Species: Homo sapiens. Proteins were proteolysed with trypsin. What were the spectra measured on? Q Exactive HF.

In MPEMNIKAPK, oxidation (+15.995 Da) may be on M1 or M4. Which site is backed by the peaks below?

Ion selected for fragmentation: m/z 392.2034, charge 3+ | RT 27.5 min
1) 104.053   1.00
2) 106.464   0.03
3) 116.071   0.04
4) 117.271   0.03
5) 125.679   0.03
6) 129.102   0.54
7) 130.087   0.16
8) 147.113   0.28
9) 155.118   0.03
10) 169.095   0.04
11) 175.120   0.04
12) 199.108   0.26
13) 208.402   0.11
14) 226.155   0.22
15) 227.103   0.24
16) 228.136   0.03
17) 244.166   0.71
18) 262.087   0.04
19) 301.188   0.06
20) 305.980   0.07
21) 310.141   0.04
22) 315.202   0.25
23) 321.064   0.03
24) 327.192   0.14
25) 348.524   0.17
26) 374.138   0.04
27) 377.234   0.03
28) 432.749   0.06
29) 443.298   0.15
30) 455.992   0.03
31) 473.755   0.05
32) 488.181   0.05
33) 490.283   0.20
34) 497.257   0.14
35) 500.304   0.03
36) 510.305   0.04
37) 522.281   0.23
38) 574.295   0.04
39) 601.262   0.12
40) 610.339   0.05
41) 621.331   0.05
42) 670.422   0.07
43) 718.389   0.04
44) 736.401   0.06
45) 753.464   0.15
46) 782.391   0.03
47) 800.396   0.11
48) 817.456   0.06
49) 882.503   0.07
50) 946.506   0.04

When tested against y8++ at 473.755, y9++ at 522.281 and y7 at 817.456, the placement at M4 holds and the placement at M1 does not. The location is M4: MPEM[Oxidation]NIKAPK.

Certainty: almost certain, 99%
Interpreted peaks:
immonium M 104.053
y1-H2O 129.102
y1-NH3 130.087
y1 147.113
AP internal 169.095
PE-CO internal 199.108
y2-H2O 226.155
PE internal 227.103
NI internal 228.136
y2 244.166
M[Oxidation]N internal 262.087
y3 315.202
y9+++ 348.524
PEM[Oxidation] internal 374.138
y4 443.298
y8++ 473.755
PEM[Oxidation]N internal 488.181
y9-CH4SO++ 490.283
y9++ 522.281
PEM[Oxidation]NI internal 601.262
y6 670.422
y7-CH4SO 753.464
y7 817.456
y8-CH4SO 882.503
y8 946.506